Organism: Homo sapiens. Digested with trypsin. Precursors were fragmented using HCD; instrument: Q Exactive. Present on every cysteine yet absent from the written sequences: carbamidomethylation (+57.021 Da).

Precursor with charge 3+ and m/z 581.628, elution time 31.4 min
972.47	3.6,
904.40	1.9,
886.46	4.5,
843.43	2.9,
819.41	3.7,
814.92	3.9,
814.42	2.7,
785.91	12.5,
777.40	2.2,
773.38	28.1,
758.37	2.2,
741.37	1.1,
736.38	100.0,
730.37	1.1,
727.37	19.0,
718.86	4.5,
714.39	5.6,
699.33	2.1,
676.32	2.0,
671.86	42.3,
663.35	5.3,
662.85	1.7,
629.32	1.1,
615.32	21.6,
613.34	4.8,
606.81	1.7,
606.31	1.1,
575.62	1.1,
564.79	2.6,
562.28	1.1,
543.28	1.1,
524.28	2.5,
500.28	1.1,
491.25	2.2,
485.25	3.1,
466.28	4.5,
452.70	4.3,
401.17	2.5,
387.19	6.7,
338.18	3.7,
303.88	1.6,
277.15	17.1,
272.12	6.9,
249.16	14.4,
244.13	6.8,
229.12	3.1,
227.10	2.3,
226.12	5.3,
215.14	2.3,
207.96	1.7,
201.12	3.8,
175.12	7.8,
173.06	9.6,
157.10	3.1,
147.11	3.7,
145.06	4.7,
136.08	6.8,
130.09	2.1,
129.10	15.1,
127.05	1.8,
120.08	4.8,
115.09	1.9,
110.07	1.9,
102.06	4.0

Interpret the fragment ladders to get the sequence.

The neutral mass is 1741.862 Da for the 3+ precursor at m/z 581.628.

With water plus a proton (19.018) as the starting point, the y ladder from the C-terminus reads:
y1 175.12: +156.10 = R
y2 338.18: +163.06 = Y
y3 466.28: +128.10 = K
y4 613.34: +147.06 = F
y5 714.39: +101.05 = T
y6 843.43: +129.04 = E
y7 972.47: +129.04 = E
Delta (MH+ - last y): 770.40 = an unresolved gap

From the N-terminus, the b series, with one proton (1.007) as its origin:
b2 173.06: +172.05 = perhaps D + G (order unknown)
b3 272.12: +99.06 = V
b4 401.17: +129.05 = E

From b 401.17, y 972.47 and the neutral mass: 370.24 = an unresolved gap

That gives [172.05 Da]VE[370.24 Da]EETFKYR; these steps do not settle the rest.

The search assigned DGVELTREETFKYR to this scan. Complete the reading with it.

172.05 = DG (calculated 172.048)
370.24 = LTR (calculated 370.233)
Its calculated mass is 1741.864 Da, and the precursor gives 1741.862.

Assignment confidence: very high, 99%
Fragment ions: 175.12 y1, 338.18 y2, 466.28 y3, 613.34 y4, 714.39 y5, 843.43 y6, 972.47 y7, 564.79 y8++, 615.32 y9++, 671.86 y10++, 736.38 y11++, 785.91 y12++, 524.28 y12+++, 814.42 y13++, 543.28 y13+++, 173.06 b2, 272.12 b3, 401.17 b4, 606.31 y9-H2O++, 662.85 y10-H2O++, 663.35 y10-NH3++, 727.37 y11-H2O++, 777.40 y12-NH3++, 145.06 a2, 244.13 a3, 575.62 parent-H2O+++, 129.10 int. GV-CO, 157.10 int. GV, 201.12 int. VE-CO, 215.14 int. LT, 229.12 int. VE, 500.28 int. ELTR, 102.06 immonium E, 120.08 immonium F, 136.08 immonium Y, 814.92 y13++ isotope